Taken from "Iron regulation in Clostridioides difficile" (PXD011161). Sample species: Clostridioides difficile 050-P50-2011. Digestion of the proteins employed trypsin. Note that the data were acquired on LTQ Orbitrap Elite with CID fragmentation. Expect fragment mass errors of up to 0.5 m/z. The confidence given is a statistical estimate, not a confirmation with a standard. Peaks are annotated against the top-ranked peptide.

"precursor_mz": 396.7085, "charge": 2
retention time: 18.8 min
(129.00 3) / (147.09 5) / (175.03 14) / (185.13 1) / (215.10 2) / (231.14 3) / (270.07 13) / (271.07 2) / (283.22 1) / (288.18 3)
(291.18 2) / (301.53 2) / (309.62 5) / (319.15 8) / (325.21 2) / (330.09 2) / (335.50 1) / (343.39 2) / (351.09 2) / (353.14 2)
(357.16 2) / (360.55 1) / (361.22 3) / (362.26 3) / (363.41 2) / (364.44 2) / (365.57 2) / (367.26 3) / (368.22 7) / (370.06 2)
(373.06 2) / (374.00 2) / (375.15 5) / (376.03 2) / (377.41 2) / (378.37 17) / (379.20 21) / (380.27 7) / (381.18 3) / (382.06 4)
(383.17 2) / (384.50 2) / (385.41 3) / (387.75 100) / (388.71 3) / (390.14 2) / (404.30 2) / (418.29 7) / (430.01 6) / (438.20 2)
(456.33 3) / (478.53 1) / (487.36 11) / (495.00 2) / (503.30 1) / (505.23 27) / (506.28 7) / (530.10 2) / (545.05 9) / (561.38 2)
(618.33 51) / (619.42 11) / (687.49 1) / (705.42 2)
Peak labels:
319.15 → y3
418.29 → y4
505.23 → y5
618.33 → y6
309.62 → y6^2
175.03 → b2
288.18 → b3
375.15 → b4
270.07 → b3-H2O
387.75 → parent-H2O^2
376.03 → b4 isotope
506.28 → y5 isotope
619.42 → y6 isotope
Proposed sequence: SSLSVGDK
Reliability: 0.99
Modified residues: none
Elemental formula: C32H57N9O14
Theoretical neutral mass: 791.4025 Da
Mass error: -0.1 ppm
Intensity explained: 59%
Bonds covered: 4 of 7
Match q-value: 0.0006
Source protein: Preprotein translocase, yajc subunit (CD630_28010, Q183N6)
Observed mass: 791.402 Da